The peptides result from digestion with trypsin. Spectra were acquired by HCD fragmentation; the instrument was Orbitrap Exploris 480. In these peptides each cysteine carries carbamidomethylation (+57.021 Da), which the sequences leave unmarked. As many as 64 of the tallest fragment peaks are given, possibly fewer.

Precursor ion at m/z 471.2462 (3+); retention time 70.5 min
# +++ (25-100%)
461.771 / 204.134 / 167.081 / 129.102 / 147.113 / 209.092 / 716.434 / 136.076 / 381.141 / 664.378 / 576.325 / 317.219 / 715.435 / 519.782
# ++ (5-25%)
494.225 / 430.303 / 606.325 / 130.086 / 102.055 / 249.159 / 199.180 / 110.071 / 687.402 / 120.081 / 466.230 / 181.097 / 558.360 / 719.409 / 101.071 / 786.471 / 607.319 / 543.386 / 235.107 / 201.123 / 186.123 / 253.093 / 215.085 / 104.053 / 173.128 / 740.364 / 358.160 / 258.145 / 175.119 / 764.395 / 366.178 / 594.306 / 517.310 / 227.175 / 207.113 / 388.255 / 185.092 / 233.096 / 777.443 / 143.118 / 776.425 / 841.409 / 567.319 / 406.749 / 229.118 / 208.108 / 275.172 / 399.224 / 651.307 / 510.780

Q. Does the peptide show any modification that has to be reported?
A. No.

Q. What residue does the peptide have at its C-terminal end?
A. That is lysine (K).

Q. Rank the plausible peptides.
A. EMLDHVEGLLQK (high)

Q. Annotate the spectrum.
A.
- y1, 147.113
- y2, 275.172
- y3, 388.255
- y5, 558.360
- y6, 687.402
- y7, 786.471
- y9++, 519.782
- y10++, 576.325
- y1-H2O, 129.102
- y1-NH3, 130.086
- y2-NH3, 258.145
- y9-H2O++, 510.780
- y10-H2O++, 567.319
- a1, 102.055
- a2, 233.096
- int. LDH, 366.178
- int. VEGL, 399.224
- Imm-Q, 101.071
- Imm-M, 104.053
- Imm-H, 110.071

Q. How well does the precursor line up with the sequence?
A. Calculated m/z 471.2465 implies an error of -0.7 ppm.